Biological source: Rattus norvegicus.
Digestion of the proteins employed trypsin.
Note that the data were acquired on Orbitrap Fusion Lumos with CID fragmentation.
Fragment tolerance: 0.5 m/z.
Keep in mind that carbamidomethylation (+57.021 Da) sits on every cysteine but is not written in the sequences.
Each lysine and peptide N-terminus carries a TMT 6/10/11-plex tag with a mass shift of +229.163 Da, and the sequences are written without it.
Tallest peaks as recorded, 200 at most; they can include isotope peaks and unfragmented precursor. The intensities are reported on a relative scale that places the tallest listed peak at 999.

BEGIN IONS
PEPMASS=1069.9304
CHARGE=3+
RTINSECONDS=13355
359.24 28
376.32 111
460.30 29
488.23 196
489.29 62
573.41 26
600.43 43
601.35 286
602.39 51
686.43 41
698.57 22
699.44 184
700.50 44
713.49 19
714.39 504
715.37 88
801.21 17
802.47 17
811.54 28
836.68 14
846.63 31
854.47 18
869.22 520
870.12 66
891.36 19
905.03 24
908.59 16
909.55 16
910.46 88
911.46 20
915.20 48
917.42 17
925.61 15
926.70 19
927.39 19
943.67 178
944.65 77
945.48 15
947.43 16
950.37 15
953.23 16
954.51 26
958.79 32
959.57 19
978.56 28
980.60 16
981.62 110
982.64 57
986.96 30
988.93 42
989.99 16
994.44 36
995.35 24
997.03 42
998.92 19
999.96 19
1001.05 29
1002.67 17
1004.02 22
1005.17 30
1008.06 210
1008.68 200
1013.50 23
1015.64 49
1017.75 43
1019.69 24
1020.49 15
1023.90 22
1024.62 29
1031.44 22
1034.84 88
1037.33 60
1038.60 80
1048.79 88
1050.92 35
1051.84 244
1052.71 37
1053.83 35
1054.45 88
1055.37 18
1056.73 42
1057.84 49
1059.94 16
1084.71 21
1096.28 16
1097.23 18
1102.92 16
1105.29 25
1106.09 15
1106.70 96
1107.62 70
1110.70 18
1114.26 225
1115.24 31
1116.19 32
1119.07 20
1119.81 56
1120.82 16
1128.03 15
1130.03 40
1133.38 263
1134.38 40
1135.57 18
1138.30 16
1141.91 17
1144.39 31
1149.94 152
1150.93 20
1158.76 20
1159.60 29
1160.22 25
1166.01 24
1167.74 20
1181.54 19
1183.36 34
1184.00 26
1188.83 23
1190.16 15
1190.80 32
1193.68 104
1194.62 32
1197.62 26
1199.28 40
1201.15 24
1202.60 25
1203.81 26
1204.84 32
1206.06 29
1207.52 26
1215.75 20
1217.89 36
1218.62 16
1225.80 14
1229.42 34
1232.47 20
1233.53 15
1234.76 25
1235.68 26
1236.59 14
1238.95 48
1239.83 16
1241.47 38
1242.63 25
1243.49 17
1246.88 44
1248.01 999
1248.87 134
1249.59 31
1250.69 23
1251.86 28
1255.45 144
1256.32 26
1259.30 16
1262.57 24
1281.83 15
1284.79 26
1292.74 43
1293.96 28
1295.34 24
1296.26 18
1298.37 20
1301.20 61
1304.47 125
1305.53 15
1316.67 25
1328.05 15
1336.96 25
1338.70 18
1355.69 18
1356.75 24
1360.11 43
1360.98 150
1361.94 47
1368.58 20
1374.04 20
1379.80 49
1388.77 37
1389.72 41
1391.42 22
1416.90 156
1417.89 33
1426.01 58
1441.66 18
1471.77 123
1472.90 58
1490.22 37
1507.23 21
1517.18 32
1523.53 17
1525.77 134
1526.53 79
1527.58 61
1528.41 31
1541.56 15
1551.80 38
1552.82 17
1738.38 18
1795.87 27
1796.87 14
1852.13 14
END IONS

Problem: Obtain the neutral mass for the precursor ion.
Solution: From (m/z − 1.00728) × 3 we get 3206.769 Da.

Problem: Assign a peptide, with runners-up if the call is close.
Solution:
1. EEIIPVAPDYDKSGEYPFPLIK: firm, 99%

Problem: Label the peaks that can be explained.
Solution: y1 at 376.32, a2 at 460.30, b2 at 488.23, a3 at 573.41, b3 at 601.35, y4 at 699.44, y4 M+1 at 700.50, b4 at 714.39, b4 M+1 at 715.37, b5 at 811.54, y5 at 846.63, y11^2+ at 869.22, b6 at 910.46, b6 M+1 at 911.46, y6 at 943.67, y6 M+1 at 944.65, b7 at 981.62, b7 M+1 at 982.64, y13^2+ at 1008.06, b15^2+ at 1051.84, y7 at 1106.70, y7 M+1 at 1107.62, y15^2+ at 1114.26, b16^2+ at 1133.38, y16^2+ at 1149.94, b9 at 1193.68, b9 M+1 at 1194.62, y17^2+ at 1199.28, y8 at 1235.68, y8 M+1 at 1236.59, y18^2+ at 1248.01, b18^2+ at 1255.45, y9 at 1292.74, y19^2+ at 1304.47, b10 at 1356.75, y20^2+ at 1360.98, y10 at 1379.80, b21^2+ at 1416.90, b11 at 1471.77, b11 M+1 at 1472.90

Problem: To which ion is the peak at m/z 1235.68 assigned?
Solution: m/z 1235.68 = y8; the last 8 residues (EYPFPLIK), charge 1+.

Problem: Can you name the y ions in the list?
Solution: y1, y4, y5, y6, y7, y8, y9, y10, y11, y13, y15, y16, y17, y18, y19 and y20.

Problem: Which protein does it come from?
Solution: Medium-chain specific acyl-CoA dehydrogenase, mitochondrial (Acadm, P08503), residues 58 to 79.